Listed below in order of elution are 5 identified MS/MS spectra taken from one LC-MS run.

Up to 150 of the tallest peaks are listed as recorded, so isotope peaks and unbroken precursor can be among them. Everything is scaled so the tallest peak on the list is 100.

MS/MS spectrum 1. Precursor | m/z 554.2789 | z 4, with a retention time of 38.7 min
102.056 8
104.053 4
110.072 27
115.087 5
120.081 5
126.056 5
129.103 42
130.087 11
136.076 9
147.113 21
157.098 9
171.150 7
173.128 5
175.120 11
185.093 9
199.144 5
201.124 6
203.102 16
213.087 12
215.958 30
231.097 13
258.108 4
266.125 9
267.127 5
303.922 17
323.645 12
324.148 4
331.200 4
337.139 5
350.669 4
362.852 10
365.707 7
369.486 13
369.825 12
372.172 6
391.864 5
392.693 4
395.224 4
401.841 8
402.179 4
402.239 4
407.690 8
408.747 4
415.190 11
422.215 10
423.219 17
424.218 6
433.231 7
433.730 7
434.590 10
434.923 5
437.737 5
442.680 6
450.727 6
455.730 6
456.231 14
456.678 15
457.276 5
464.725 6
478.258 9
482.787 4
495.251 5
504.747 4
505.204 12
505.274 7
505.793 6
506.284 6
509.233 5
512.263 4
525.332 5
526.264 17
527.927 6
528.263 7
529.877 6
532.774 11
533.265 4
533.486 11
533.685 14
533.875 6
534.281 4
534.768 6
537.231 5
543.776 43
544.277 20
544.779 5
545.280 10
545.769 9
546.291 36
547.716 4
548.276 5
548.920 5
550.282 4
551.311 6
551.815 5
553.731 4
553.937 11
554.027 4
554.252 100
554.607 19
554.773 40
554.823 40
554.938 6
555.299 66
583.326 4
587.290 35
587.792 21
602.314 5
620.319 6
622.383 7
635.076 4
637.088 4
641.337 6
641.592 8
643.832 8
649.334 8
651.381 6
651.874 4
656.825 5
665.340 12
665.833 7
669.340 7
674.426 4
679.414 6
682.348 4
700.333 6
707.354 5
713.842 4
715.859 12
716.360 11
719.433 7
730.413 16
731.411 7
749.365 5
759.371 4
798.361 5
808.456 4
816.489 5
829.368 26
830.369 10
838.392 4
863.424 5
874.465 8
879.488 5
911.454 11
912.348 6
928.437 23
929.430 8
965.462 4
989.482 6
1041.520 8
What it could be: {"SPERTEEVLSPDGSPSKSPSK": 0.99}
Formula: C92H152N26O37
Intensity explained: 27%
From protein: Gamma-adducin (Add3, Q9QYB5)
Peak identities:
immonium E	102.06
y1-H2O	129.10
y1-NH3	130.09
y1	147.11
a2	157.10
b2	185.09
y3	331.20
b6 2+	350.67
y11 3+	362.85
y7 2+	365.71
y12 3+	391.86
b7 2+	415.19
y9 2+	437.74
b8 2+	464.73
y10 2+	495.25
b9-H2O 2+	512.26
y11-H2O 2+	534.77
y11 2+	543.78
y11 2+ 13C	544.28
y11 2+ 13C2	544.78
y12 2+	587.29
y12 2+ 13C	587.79
y13 2+	643.83
b6	700.33
y7	730.41
y7 13C	731.41
b7	829.37
b7 13C	830.37
y9	874.47
b8	928.44
y10	989.48
b9	1041.52

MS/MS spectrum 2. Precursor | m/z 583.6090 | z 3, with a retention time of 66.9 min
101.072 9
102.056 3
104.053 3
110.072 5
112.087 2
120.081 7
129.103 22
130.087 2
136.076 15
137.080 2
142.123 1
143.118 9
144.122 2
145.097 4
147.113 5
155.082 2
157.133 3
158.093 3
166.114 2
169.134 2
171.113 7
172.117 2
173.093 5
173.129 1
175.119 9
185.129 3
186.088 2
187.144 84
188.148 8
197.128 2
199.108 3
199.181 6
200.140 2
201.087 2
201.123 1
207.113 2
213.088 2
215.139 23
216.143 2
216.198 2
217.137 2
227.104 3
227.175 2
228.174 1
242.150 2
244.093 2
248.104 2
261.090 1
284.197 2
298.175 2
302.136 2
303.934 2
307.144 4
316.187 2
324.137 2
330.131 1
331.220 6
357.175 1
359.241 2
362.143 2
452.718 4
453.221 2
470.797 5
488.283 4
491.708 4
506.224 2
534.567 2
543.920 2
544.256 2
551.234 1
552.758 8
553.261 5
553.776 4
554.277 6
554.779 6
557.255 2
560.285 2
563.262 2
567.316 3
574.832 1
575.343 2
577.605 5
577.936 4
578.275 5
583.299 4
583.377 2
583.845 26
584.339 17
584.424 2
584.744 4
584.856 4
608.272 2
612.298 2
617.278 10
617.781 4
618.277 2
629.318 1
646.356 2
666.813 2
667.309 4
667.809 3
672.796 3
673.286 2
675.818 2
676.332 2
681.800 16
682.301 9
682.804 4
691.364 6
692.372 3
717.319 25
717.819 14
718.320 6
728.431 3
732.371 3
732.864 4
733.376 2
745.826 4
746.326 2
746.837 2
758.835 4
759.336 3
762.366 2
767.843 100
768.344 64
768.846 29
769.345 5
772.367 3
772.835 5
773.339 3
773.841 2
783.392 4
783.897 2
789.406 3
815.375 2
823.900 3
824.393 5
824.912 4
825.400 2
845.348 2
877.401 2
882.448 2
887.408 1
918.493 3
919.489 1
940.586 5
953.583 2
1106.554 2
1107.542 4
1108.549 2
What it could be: {"TLTAEEAEEEWERR": 0.99}
Formula: C73H113N21O29
Intensity explained: 58%
From protein: General transcription factor IIF subunit 1 (Gtf2f1, Q3THK3)
Peak identities:
immonium E	102.06
immonium R-NH3	112.09
internal TA-CO	145.10
internal TA-H2O	155.08
y1-NH3	158.09
y2 2+	166.11
internal TA	173.09
y1	175.12
a2	187.14
a2 13C	188.15
b2-H2O	197.13
internal AE	201.09
b2	215.14
b2 13C	216.14
b3-H2O	298.18
internal TAE	302.14
b3	316.19
internal AEE	330.13
y2	331.22
y6 2+	452.72
y6 2+ 13C	453.22
y8 2+	552.76
y8 2+ 13C	553.26
precursor-H2O 3+	577.61
precursor-H2O 3+ 13C	577.94
precursor-H2O 3+ 13C2	578.28
y9-H2O 2+	608.27
y9 2+	617.28
y9 2+ 13C	617.78
y9 2+ 13C2	618.28
y4-NH3	629.32
y10-H2O 2+	672.80
y10-NH3 2+	673.29
y10 2+	681.80
y10 2+ 13C	682.30
y10 2+ 13C2	682.80
y11 2+	717.32
y11 2+ 13C	717.82
y11 2+ 13C2	718.32
y12-H2O 2+	758.84
y12-H2O 2+ 13C	759.34
y12 2+	767.84
y12 2+ 13C	768.34
y12 2+ 13C2	768.85
y12 2+ 13C3	769.35
y13-H2O 2+	815.38
y6-NH3	887.41

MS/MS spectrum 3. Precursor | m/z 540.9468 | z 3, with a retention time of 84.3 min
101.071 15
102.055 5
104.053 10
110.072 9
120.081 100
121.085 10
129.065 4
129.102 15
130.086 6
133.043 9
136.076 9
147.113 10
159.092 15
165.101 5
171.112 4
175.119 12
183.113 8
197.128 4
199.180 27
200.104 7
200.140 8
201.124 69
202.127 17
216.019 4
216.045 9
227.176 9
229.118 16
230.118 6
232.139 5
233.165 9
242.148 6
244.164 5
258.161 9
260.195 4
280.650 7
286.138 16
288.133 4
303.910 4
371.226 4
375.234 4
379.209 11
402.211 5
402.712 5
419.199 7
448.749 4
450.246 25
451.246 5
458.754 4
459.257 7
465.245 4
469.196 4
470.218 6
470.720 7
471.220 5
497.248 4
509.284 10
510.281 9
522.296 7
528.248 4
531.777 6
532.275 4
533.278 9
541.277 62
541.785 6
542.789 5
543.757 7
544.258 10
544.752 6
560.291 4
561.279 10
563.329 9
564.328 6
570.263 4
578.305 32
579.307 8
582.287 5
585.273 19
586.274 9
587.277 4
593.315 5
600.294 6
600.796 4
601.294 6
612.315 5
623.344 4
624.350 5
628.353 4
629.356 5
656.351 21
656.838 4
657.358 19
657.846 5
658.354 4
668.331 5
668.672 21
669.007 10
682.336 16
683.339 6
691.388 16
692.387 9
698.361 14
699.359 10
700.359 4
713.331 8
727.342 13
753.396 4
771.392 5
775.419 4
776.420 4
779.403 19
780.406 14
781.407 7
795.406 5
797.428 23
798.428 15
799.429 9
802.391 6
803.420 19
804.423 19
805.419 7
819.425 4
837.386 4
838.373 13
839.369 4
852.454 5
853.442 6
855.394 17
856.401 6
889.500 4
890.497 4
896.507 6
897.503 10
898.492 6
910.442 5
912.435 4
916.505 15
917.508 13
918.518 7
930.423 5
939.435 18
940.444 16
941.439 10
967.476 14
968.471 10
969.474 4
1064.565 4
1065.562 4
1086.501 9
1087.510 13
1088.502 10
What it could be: {"ENKDLMAQIQAFGR": 0.99}
Formula: C69H113N21O22S
Intensity explained: 20%
From protein: Golgb1 protein (Golgb1, B2RWW2)
Peak identities:
immonium Q	101.07
a1	102.06
immonium M	104.05
immonium F	120.08
immonium F 13C	121.09
y1	175.12
y2	232.14
y3	379.21
y4	450.25
y4 13C	451.25
y5-NH3	561.28
y5	578.31
y5 13C	579.31
b5-H2O	582.29
b5	600.29
y6	691.39
y6 13C	692.39
b6-H2O	713.33
b8-H2O	912.44
b8	930.42
Further peaks fit a co-eluting peptide: LLQDFFNGK, charge 2, m/z 541.29; its peaks: y1 147.11, b2 227.18, y4 465.25, y5 612.32, y6 727.34, y7 855.39

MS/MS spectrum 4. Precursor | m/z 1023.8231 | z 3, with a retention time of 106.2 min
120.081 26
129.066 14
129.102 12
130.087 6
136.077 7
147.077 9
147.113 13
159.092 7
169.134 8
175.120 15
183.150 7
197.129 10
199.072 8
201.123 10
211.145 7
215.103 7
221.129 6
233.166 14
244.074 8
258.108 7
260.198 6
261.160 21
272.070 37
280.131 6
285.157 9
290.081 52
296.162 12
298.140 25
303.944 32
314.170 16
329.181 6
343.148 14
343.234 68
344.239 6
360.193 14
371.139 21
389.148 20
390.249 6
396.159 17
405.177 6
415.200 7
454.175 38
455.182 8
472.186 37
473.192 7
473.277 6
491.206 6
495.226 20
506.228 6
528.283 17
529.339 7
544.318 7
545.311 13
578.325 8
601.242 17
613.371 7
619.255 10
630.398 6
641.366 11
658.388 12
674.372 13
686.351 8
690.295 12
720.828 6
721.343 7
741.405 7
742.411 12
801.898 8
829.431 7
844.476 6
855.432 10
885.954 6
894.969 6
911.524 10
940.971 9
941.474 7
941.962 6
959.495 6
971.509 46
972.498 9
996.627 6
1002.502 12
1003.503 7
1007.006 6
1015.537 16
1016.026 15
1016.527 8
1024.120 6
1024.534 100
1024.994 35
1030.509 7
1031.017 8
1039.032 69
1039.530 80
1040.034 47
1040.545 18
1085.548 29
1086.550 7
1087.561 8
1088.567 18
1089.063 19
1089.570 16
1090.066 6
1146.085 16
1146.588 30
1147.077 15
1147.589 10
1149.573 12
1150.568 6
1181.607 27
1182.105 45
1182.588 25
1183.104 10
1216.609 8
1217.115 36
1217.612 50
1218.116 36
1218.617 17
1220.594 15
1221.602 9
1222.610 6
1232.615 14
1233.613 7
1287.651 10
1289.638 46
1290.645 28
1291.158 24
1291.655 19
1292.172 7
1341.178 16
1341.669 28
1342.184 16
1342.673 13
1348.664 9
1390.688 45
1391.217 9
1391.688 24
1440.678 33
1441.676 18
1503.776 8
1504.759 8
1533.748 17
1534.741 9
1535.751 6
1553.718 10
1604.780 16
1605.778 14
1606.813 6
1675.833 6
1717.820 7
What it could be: {"EC[Carbamidomethyl]VTFAADVPVYIAGQQAFFNYSTSKR": 0.90}
Formula: C139H205N35O42S
Intensity explained: 45%
From protein: Heterogeneous nuclear ribonucleoprotein L-like (Hnrnpll, Q921F4)
Peak identities:
immonium F	120.08
immonium Y	136.08
y1	175.12
internal AAD	258.11
b2-H2O	272.07
b2	290.08
internal PVY	360.19
b3-H2O	371.14
b3	389.15
y3	390.25
internal FAAD	405.18
b4-H2O	472.19
b4-H2O 13C	473.19
y4-H2O	473.28
internal PVYIA	544.32
y5	578.33
b5-H2O	619.26
b6-H2O	690.30
y7	855.43
y16 2+	940.97
y16 2+ 13C	941.47
y8	1002.50
y8 13C	1003.50
y18-NH3 2+	1030.51
y18-NH3 2+ 13C	1031.02
y18 2+	1039.03
y18 2+ 13C	1039.53
y18 2+ 13C2	1040.03
y18 2+ 13C3	1040.55
y19 2+	1088.57
y19 2+ 13C	1089.06
y19 2+ 13C2	1089.57
y19 2+ 13C3	1090.07
y20 2+	1146.09
y20 2+ 13C	1146.59
y9	1149.57
y9 13C	1150.57
y21 2+	1181.61
y21 2+ 13C	1182.11
y22 2+	1217.12
y22 2+ 13C	1217.61
y22 2+ 13C2	1218.12
y22 2+ 13C3	1218.62
y10	1220.59
y10 13C	1221.60
y10 13C2	1222.61
y24 2+	1341.18
y24 2+ 13C	1341.67
y11	1348.66
y25 2+	1390.69
y13	1533.75
y13 13C	1534.74
y13 13C2	1535.75
y14	1604.78
y14 13C	1605.78
Further peaks fit a co-eluting peptide: FLLGNLTGFNPETDSVPVK, charge 2, m/z 1024.54; its peaks: y1 147.11, b2 261.16, y3 343.23, y5 529.34, b5 545.31, y9 971.51, y10 1085.55, y11 1232.62, y12 1289.64, y14 1503.78

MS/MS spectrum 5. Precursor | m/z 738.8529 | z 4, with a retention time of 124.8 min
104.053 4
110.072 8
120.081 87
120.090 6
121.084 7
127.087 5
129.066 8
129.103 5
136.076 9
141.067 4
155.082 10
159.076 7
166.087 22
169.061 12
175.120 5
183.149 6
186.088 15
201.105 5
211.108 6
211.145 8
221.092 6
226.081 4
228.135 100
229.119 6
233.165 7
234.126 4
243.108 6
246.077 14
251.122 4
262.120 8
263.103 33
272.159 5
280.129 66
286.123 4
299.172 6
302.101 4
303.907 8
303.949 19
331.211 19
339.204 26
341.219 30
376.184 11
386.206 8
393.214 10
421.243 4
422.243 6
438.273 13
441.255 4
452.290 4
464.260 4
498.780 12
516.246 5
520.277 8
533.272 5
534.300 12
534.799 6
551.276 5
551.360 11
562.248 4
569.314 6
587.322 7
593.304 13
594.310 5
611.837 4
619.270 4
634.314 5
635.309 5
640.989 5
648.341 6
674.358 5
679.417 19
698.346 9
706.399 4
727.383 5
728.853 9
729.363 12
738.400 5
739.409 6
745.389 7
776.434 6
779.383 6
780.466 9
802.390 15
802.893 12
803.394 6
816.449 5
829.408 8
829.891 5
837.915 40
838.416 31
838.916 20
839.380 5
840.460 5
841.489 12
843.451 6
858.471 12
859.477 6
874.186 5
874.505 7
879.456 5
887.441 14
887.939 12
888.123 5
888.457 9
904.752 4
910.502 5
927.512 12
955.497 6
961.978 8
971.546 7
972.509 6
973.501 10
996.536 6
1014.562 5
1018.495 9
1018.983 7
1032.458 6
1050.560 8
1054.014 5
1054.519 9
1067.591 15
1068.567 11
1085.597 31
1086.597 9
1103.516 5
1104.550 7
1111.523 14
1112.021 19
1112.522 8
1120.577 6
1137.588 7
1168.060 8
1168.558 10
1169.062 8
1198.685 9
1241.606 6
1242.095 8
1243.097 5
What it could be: {"GQGPMFLDADFVAFTNHFNHIFDGVR": 0.99}
Formula: C136H190N36O37S
Intensity explained: 34%
From protein: Dystrophin (Dmd, P11531)
Peak identities:
immonium M	104.05
immonium H	110.07
immonium F	120.08
immonium F 13C	121.08
b2-NH3	169.06
y1	175.12
b2	186.09
b3-NH3	226.08
b3	243.11
internal GPM	286.12
internal DAD	302.10
y3	331.21
internal FLD	376.18
y5	593.30
y5 13C	594.31
y16 3+	640.99
y6	706.40
y12 2+	728.85
y13 2+	802.39
y13 2+ 13C	802.89
y13 2+ 13C2	803.39
y14-NH3 2+	829.41
y14 2+	837.92
y14 2+ 13C	838.42
y14 2+ 13C2	838.92
y7	843.45
y15 2+	887.44
y15 2+ 13C	887.94
y17 2+	1018.50
b10	1032.46
y18 2+	1054.01
y18 2+ 13C	1054.52
y9	1104.55
y19 2+	1111.52
y19 2+ 13C	1112.02
y19 2+ 13C2	1112.52
y20 2+	1168.06
y20 2+ 13C	1168.56
y20 2+ 13C2	1169.06
y10	1241.61

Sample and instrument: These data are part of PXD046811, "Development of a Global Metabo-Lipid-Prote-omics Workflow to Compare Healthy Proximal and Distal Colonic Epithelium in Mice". The origin of the sample is Mus musculus. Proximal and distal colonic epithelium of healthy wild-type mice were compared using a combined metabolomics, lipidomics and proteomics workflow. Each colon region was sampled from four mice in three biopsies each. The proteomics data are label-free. Conditions of this sample: genotype: wild type; health: healthy. Protease used: trypsin. Fragmentation by HCD; spectra measured on Q Exactive HF-X.